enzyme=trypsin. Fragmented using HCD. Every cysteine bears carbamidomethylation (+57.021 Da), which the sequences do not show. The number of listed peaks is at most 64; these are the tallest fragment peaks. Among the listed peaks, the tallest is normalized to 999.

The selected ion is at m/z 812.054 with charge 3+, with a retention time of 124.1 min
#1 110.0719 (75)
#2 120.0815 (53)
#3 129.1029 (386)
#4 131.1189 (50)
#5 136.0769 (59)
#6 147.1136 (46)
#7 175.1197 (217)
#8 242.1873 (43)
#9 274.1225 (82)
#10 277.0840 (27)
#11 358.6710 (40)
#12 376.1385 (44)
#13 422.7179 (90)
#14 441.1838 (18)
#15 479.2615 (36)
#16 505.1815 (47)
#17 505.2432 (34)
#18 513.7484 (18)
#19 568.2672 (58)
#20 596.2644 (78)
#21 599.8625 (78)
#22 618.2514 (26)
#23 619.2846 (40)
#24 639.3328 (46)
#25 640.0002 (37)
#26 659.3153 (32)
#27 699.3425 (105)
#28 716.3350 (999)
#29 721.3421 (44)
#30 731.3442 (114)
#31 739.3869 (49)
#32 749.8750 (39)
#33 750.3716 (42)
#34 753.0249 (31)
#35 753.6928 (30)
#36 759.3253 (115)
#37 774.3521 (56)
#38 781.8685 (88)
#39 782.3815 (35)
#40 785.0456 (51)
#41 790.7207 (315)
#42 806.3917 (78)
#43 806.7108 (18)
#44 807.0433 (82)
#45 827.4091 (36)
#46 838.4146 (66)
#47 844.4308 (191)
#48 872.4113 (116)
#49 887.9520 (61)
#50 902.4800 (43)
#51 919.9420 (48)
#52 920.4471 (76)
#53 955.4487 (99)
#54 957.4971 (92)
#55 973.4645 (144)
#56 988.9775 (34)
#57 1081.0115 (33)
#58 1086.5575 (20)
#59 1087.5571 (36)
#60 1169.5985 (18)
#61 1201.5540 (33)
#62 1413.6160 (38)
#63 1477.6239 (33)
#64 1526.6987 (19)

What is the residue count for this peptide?
Residue count: 21.

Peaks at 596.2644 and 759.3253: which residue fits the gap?
Between the peaks lies a gap of 163.0609, matching tyrosine (Y), for which the residue mass is 163.0633.

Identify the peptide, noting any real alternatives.
ICANHYITPMM(+15.99)ELKPNAGSDR
ID confidence: high
Alternatives: ICANHYITPM(+15.99)MELKPNAGSDR (very low)

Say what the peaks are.
175.1197 [y1], 505.2432 [y5], 619.2846 [y6], 716.3350 [y7], 358.6710 [y7 2+], 844.4308 [y8], 422.7179 [y8 2+], 479.2615 [y9 2+], 1086.5575 [y10], 731.3442 [y13 2+], 781.8685 [y14 2+], 838.4146 [y15 2+], 919.9420 [y16 2+], 1081.0115 [y19 2+], 774.3521 [y20 3+], 274.1225 [b2], 596.2644 [b5], 759.3253 [b6], 872.4113 [b7], 973.4645 [b8], 1201.5540 [b10], 1477.6239 [b12], 827.4091 [y8-NH3], 1169.5985 [y11-CH4SO], 749.8750 [y14-CH4SO 2+], 887.9520 [y16-CH4SO 2+], 955.4487 [b8-H2O], 568.2672 [a5], 790.7207 [precursor-CH4SO 3+], 242.1873 [LK internal], 277.0840 [M(+15.99)E internal], 376.1385 [PMM(+15.99) internal], 505.1815 [PMM(+15.99)E internal], 110.0719 [imm. H], 136.0769 [imm. Y], 750.3716 [y14-CH4SO 2+ isotope], 920.4471 [y16 2+ isotope]